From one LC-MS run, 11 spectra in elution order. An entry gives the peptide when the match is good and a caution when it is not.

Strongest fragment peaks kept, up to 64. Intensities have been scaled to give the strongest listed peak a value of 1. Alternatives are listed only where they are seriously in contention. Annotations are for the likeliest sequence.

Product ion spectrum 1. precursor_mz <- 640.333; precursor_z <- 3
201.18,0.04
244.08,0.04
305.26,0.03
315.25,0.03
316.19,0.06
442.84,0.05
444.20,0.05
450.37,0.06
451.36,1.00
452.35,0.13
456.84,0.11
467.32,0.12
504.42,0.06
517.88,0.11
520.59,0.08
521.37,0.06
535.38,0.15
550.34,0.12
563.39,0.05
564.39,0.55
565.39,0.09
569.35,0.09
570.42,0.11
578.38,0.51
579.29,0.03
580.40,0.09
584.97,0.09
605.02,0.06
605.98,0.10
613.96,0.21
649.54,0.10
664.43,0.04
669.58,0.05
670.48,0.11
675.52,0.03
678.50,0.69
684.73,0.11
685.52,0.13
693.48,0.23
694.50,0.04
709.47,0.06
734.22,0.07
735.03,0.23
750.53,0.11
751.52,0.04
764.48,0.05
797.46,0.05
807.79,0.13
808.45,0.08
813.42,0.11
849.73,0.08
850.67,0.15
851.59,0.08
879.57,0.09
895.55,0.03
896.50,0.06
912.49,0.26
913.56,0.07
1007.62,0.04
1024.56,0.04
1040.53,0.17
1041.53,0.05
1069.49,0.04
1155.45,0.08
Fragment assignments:
y1	451.36
y2	564.39
y3	693.48
y5	879.57
y6	1007.62
y6^2+	504.42
b4	813.42
b5	912.49
b5^2+	456.84
b6	1040.53
b7	1155.45
b7^2+	578.38
b8^2+	613.96
b9^2+	678.50
b10^2+	735.03
y3-H2O	675.52
b7-H2O^2+	569.35
y1 13C	452.35
y2 13C	565.39
y3 13C	694.50
b5 13C	913.56
b6 13C	1041.53
Best hit: (itraq8)-SEM(diox)EVQDAELK(itraq8)
Estimated confidence: 0.85
Also possible: none in contention
Matched intensity: 61%
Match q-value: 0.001

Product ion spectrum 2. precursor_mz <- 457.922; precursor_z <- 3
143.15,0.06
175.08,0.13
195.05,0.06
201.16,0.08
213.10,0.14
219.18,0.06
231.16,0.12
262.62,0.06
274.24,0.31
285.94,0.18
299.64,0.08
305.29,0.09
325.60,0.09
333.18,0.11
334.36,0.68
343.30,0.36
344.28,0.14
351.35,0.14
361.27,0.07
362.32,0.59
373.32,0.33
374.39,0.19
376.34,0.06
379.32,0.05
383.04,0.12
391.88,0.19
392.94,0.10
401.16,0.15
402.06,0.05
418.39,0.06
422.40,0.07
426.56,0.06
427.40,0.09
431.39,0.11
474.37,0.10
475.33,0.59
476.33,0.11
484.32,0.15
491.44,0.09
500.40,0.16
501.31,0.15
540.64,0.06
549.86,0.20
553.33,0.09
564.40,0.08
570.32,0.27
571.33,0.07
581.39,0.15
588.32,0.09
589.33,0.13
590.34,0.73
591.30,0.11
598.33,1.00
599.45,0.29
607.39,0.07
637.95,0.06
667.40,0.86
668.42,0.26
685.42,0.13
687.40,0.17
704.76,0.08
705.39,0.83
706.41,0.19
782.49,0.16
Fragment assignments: none
Best hit: no reliable match

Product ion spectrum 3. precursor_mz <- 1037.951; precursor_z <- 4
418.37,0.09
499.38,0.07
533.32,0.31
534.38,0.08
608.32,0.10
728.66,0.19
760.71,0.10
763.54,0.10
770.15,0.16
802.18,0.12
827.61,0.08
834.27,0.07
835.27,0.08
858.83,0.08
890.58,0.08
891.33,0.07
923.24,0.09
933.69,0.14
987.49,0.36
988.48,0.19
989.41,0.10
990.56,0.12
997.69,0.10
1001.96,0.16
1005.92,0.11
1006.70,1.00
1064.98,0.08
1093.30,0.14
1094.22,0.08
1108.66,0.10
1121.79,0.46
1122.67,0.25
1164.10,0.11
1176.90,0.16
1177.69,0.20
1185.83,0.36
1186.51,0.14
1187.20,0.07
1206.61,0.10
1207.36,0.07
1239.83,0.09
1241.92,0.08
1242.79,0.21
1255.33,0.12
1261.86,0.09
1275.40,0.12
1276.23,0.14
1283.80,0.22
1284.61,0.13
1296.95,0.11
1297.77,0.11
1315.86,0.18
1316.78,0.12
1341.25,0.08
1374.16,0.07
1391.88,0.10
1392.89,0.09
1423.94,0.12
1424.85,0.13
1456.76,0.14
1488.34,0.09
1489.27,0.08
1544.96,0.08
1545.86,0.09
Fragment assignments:
y5	608.32
y8	987.49
y17^2+	933.69
y20^2+	1093.30
y21^2+	1121.79
y22^2+	1185.83
y23^2+	1241.92
y24^2+	1315.86
y26^2+	1423.94
y27^2+	1488.34
y28^2+	1544.96
b1	418.37
b2	533.32
b11^2+	834.27
b12^2+	890.58
b2 13C	534.38
y8 13C	988.48
Best hit: (itraq8)-LDMM(diox)PHLETDM(ox)IQGGVYGSGGGERYDSYEAC(cam)DSR
Estimated confidence: 0.20
Also possible: (itraq8)-LDM(diox)MPHLETDM(ox)IQGGVYGSGGGERYDSYEAC(cam)DSR (0.15)

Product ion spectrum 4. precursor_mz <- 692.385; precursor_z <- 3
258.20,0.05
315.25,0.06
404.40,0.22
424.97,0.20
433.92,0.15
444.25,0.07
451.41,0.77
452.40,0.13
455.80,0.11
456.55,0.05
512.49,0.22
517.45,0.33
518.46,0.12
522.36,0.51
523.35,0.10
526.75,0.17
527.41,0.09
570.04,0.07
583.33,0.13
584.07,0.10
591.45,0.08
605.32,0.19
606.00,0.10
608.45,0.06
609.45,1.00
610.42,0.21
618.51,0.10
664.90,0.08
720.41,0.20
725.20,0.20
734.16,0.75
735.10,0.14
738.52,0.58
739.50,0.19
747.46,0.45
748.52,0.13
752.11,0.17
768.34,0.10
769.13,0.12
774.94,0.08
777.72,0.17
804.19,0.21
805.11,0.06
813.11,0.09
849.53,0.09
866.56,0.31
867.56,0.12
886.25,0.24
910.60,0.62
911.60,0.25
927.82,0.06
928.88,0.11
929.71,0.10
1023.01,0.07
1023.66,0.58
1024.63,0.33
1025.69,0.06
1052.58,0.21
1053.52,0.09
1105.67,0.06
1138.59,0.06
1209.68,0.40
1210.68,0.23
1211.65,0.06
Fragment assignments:
y1	451.41
y2	522.36
y3	609.45
y4	738.52
y5	866.56
y5^2+	433.92
y7	1052.58
y7^2+	526.75
y8^2+	583.33
y9^2+	664.90
b1	404.40
b2	517.45
b3	618.51
b4	747.46
b5	910.60
b6	1023.66
b6^2+	512.49
b7	1138.59
b7^2+	570.04
b8	1209.68
b8^2+	605.32
b10^2+	734.16
b11^2+	777.72
b12^2+	813.11
y3-H2O	591.45
y5-NH3	849.53
b12-H2O^2+	804.19
y10-H2O^2+ or y4-H2O	720.41
y1 13C	452.40
b2 13C	518.46
y2 13C	523.35
y3 13C	610.42
y4 13C	739.50
b4 13C	748.52
y5 13C	867.56
b5 13C	911.60
b6 13C	1024.63
y7 13C	1053.52
b8 13C	1210.68
Best hit: (itraq8)-VITEYLN(deam)AQESAK(itraq8)
Estimated confidence: 0.99
Also possible: none in contention
Matched intensity: 81%
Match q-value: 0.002

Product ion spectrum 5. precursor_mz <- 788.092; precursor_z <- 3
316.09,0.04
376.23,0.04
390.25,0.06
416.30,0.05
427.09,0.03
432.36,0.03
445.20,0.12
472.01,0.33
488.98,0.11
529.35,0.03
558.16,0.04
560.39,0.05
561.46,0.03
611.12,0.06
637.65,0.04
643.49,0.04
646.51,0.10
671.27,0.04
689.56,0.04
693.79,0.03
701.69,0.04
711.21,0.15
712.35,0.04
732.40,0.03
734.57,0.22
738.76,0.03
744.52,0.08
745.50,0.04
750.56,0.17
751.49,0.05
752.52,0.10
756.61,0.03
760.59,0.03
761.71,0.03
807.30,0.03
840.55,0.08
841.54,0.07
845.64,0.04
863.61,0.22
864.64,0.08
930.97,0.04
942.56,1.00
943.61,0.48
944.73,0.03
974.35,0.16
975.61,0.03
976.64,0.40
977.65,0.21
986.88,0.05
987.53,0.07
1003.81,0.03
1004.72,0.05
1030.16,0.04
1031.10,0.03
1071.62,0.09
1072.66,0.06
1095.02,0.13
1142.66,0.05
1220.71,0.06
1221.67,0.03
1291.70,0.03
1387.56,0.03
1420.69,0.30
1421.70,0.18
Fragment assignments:
y3	416.30
y4	529.35
y5	643.49
y6	744.52
y8	942.56
y8^2+	472.01
y9	1071.62
y10	1142.66
b1	376.23
b7	976.64
b7^2+	488.98
b9	1220.71
b10	1291.70
b10^2+	646.51
b11	1420.69
b11^2+	711.21
b16^2+	974.35
b18^2+	1095.02
b5-H2O	732.40
b6 or y15^2+	863.61
y6 13C	745.50
y8 13C	943.61
b7 13C	977.65
y9 13C	1072.66
b9 13C	1221.67
b11 13C	1421.70
Best hit: (itraq8)-ASSSILIN(deam)EAEPTTNIQIR
Estimated confidence: 0.90
Also possible: none in contention
Matched intensity: 68%
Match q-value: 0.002

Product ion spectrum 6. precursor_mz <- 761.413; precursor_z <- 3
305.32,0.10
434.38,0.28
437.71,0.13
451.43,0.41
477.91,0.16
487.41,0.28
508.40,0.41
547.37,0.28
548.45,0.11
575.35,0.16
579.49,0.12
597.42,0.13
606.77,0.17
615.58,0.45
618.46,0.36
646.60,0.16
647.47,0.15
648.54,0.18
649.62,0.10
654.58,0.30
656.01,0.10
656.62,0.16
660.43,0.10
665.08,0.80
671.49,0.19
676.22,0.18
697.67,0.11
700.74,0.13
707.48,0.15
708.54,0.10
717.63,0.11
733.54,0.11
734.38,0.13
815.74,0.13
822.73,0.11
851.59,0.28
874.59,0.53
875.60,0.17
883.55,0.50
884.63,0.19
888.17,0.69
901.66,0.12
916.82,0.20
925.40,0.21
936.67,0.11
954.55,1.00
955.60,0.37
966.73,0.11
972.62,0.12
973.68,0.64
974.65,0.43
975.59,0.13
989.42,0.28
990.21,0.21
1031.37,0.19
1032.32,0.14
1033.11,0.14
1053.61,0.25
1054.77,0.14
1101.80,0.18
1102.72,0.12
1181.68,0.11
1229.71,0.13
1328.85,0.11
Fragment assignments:
y1	451.43
y2	508.40
y3	671.49
y5	883.55
y6	954.55
y6^2+	477.91
y7	1053.61
y8	1181.68
y14^2+	925.40
b1	434.38
b2	547.37
b3	618.46
b5	874.59
b6	973.68
b7	1101.80
b8	1229.71
b8^2+	615.58
b9	1328.85
b9^2+	665.08
b10^2+	700.74
b13^2+	888.17
y9-H2O^2+	646.60
b2 13C	548.45
b5 13C	875.60
y5 13C	884.63
y6 13C	955.60
b6 13C	974.65
y7 13C	1054.77
b7 13C	1102.72
Best hit: (itraq8)-ELAQQVQQVAD(-h2o)DYGK(itraq8)
Estimated confidence: 0.45
Also possible: (itraq8)-ELAQQVQQVADD(-h2o)YGK(itraq8) (0.45)

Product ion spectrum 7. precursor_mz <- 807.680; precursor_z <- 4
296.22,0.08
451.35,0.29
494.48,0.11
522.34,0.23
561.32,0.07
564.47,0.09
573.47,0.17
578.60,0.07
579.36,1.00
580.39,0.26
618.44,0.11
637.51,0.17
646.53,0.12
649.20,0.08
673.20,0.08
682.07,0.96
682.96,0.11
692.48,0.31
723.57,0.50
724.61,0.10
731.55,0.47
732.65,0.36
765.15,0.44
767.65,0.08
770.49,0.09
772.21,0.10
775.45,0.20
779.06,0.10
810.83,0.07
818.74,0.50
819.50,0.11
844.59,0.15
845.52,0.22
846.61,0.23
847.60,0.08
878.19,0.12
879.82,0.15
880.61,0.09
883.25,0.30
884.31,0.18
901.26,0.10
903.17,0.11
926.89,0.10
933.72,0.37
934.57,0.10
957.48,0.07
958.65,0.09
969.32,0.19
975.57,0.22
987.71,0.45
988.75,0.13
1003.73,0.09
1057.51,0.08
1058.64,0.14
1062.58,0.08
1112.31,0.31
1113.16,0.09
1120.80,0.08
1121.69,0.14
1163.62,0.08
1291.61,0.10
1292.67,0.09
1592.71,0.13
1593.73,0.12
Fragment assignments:
y1	451.35
y2	522.34
y3	579.36
y4	692.48
y7	987.71
y7^2+	494.48
y12^2+	818.74
y13^2+	883.25
y14^2+	933.72
y15^2+	969.32
b3	618.44
b4	731.55
b5	846.61
b6	975.57
b7	1062.58
b8	1163.62
b9	1291.61
b9^2+	646.53
b10^2+	682.07
b12	1592.71
y3-H2O	561.32
b6-H2O	957.48
b13-H2O^2+	844.59
b17-H2O^2+	1112.31
y3 13C	580.39
b5 13C	847.60
y7 13C	988.75
b9 13C	1292.67
b12 13C	1593.73
Best hit: (itraq8)-SILIDESTQATEP(ox)EC(cam)M(ox)VPVVLGAK(itraq8)
Estimated confidence: 0.40
Also possible: (itraq8)-SILIDESTQATEPEC(cam)M(ox)VP(ox)VVLGAK(itraq8) (0.25)

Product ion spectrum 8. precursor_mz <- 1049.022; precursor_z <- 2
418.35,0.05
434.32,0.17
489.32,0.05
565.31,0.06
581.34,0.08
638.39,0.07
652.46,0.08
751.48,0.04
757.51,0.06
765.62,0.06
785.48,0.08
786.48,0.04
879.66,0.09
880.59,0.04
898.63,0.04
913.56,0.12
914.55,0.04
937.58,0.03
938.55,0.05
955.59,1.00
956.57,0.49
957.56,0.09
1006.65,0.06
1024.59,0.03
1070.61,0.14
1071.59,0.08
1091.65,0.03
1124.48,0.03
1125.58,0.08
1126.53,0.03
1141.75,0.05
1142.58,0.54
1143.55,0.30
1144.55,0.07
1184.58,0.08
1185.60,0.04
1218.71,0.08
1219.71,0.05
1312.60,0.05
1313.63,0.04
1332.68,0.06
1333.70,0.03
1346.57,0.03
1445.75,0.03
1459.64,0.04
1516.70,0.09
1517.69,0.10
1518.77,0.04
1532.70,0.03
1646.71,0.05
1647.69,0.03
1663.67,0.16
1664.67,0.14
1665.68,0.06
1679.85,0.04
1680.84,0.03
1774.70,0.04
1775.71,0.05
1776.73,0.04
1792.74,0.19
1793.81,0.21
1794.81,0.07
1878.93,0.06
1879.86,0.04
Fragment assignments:
y4	565.31
y6	751.48
y7	898.63
y8	955.59
y9	1070.61
y10	1184.58
y11	1312.60
y12	1459.64
y13	1516.70
y14	1663.67
b1	434.32
b2	581.34
b3	638.39
b4	785.48
b5	913.56
b7	1142.58
b9	1346.57
b11	1532.70
y8-H2O	937.58
y8-NH3	938.55
y14-NH3	1646.71
b7-H2O	1124.48
b7-NH3	1125.58
a4	757.51
b4 13C	786.48
b5 13C	914.55
y8 13C	956.57
y9 13C	1071.59
b7-NH3 13C	1126.53
b7 13C	1143.55
y10 13C	1185.60
y11 13C	1313.63
y13 13C	1517.69
y14-NH3 13C	1647.69
y14 13C	1664.67
Best hit: (itraq8)-EFGFQNN(deam)GFSVYINR
Estimated confidence: 0.98
Also possible: none in contention
Matched intensity: 71%
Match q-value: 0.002

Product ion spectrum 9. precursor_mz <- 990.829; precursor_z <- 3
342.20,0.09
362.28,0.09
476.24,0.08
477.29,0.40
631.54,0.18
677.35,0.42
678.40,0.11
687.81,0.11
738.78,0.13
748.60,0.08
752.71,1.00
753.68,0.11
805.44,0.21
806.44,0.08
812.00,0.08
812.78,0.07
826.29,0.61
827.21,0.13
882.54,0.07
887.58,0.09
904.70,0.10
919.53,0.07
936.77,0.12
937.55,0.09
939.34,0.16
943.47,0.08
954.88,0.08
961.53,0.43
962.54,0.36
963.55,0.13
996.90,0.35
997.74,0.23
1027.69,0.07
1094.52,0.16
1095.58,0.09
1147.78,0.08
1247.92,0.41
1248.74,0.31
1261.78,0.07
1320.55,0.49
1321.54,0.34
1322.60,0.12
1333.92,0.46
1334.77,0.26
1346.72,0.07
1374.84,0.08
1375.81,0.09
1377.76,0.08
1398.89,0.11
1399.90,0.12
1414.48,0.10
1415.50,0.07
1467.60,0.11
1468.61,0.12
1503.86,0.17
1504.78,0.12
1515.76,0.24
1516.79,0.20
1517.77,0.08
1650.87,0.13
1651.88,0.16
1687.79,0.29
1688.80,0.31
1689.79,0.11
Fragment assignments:
y4	476.24
y7	882.54
y9	1094.52
y11	1320.55
y12	1467.60
y19^2+	1147.78
y21^2+	1247.92
b1	362.28
b2	477.29
b4	677.35
b5	748.60
b9	1261.78
b9^2+	631.54
b10	1374.84
b10^2+	687.81
b11	1503.86
b11^2+	752.71
b12	1650.87
b12^2+	826.29
b14^2+	939.34
b15^2+	996.90
b22^2+	1398.89
b6-NH3	887.58
b4 13C	678.40
y9 13C	1095.58
y11 13C	1321.54
y12 13C	1468.61
b11 13C	1504.78
b12 13C	1651.88
Best hit: (itraq8)-GDTVARPLFLEFPEDPSTW(diox)SVDR
Estimated confidence: 0.85
Also possible: none in contention
Matched intensity: 53%
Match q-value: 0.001

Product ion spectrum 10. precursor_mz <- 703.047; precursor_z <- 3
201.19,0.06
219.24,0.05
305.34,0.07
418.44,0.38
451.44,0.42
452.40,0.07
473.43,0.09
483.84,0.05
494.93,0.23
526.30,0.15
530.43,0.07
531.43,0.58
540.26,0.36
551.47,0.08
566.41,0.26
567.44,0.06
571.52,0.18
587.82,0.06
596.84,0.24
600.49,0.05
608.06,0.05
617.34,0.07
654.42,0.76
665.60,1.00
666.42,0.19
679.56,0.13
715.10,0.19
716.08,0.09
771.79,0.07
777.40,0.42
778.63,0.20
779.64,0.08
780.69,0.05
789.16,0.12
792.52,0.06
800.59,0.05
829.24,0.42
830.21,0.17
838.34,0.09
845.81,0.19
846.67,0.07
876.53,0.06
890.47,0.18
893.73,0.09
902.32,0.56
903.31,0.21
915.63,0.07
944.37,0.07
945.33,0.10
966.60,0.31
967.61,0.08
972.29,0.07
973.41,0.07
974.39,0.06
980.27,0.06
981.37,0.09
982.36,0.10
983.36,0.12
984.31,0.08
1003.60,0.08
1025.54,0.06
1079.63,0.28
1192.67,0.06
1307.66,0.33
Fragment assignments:
y1	451.44
y2	566.41
y3	679.56
y4	778.63
y5	915.63
y7^2+	571.52
y10^2+	789.16
y11^2+	845.81
b1	418.44
b5	966.60
b6	1079.63
b6^2+	540.26
b7	1192.67
b7^2+	596.84
b8^2+	665.60
b9^2+	715.10
b10^2+	771.79
b11^2+	829.24
b2 or b6-H2O^2+	531.43
y1 13C	452.40
y2 13C	567.44
y4 13C	779.64
b5 13C	967.61
Best hit: (itraq8)-LIC(cam)C(cam)DILDVLDK(itraq8) and a sodium ion in place of a proton (+21.982 Da), position not fixed by the fragments
Estimated confidence: 0.90
Also possible: none in contention

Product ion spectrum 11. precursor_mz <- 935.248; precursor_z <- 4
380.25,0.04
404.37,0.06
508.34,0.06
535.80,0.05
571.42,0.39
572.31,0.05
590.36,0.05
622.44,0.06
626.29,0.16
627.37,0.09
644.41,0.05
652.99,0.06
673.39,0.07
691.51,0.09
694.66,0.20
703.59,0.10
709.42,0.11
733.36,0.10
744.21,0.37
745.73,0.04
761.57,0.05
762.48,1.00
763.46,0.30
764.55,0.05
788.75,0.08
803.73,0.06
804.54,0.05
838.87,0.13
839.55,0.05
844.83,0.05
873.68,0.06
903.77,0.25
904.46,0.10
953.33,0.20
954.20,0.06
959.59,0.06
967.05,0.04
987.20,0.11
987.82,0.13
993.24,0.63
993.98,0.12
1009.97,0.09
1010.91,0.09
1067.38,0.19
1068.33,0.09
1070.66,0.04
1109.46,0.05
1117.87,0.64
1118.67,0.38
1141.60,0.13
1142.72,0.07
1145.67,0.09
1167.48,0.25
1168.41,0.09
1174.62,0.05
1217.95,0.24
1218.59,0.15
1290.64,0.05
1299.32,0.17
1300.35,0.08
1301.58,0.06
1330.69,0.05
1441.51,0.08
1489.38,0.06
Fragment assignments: none
Best hit: unidentified

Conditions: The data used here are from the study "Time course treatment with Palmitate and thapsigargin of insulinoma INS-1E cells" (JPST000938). The sample is from Rattus rattus. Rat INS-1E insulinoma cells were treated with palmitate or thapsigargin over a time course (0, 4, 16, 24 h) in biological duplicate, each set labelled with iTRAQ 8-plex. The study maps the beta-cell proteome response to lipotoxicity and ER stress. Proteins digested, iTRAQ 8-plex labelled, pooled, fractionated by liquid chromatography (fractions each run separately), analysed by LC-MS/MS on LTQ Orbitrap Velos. Recorded for this sample: material: INS-1E insulinoma cells; strain: INS-1E. The digest was prepared with trypsin. Instrument and fragmentation method: LTQ Orbitrap Velos, CID. MS2 resolution: low (0.5 m/z tolerance).